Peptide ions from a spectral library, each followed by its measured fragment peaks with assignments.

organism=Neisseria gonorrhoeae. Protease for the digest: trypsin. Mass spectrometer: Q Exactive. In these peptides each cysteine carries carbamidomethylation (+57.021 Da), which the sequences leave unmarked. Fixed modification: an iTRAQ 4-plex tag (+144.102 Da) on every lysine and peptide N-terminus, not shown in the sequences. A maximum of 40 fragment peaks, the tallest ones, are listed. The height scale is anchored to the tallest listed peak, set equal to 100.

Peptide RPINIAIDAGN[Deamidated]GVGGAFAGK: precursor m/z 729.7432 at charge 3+
110.0716  8
120.0810  15 (imm. F)
136.0756  5
145.1085  18 (tag ion)
175.1190  9
228.1836  5
229.0823  5
229.2081  27
231.2148  34
233.2215  39
258.1561  8
291.2148  40 (y(1))
317.1713  9
348.2360  35 (y(2))
419.2736  28 (y(3))
420.2645  7
501.2812  5
566.3411  21 (y(4))
608.3632  6 (b(4)-NH3)
625.3892  34 (b(4))
694.4008  13 (y(6))
702.3196  7
710.4817  20 (a(5))
738.4810  31 (b(5))
751.4208  60 (y(7))
773.3516  7
781.5223  10 (a(6))
809.5123  74 (b(6))
828.5319  14
894.6062  10 (a(7))
907.5092  11 (y(9))
922.5916  15 (b(7))
1022.5204  7
1037.6257  100 (b(8))
1108.6630  12 (b(9))
1165.6877  18 (b(10))
1280.7096  29 (b(11))
1337.7358  36 (b(12))
1486.7197  7
2185.0947  34
Estimated confidence: 99%